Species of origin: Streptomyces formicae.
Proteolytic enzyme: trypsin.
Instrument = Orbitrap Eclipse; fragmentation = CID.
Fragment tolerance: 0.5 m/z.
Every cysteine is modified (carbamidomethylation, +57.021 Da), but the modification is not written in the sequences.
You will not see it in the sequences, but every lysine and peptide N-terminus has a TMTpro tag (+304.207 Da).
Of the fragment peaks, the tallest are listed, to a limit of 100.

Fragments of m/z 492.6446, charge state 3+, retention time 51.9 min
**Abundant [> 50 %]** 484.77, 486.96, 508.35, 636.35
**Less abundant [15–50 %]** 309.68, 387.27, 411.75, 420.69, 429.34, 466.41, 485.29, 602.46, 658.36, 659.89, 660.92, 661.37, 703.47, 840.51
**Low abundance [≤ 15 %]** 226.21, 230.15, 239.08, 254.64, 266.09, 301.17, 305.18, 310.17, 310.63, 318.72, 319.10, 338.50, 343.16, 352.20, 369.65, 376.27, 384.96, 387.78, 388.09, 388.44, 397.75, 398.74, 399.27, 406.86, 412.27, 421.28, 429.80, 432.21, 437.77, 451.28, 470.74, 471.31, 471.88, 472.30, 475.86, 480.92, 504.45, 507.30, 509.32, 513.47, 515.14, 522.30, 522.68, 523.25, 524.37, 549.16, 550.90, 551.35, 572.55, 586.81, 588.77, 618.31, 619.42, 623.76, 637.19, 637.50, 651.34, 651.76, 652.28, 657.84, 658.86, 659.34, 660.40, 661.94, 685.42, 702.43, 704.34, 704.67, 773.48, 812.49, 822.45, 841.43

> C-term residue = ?
Lysine [K].

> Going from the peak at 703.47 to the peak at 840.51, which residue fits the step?
The gap is 137.04, which matches histidine (H), residue mass 137.06.

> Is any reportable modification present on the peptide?
No, none to report.

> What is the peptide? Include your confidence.
1. ALLTHQGK (0.99)

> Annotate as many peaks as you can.
376.27 (b1), 387.27 (y4^2+), 411.75 (b5-18^2+), 420.69 (b5^2+), 437.77 (y5^2+), 451.28 (y1), 471.31 (b2-18), 484.77 (b6^2+), 486.96 (parent-18^3+), 508.35 (y2), 509.32 (y2 isotope), 513.47 (b7^2+), 602.46 (b3), 619.42 (y3-17), 636.35 (y3), 637.19 (y3 isotope), 685.42 (b4-18), 703.47 (b4), 704.34 (b4 isotope), 773.48 (y4), 840.51 (b5), 841.43 (b5 isotope)

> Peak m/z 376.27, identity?
That peak, m/z 376.27, is b1: the first residue (A), charge 1+.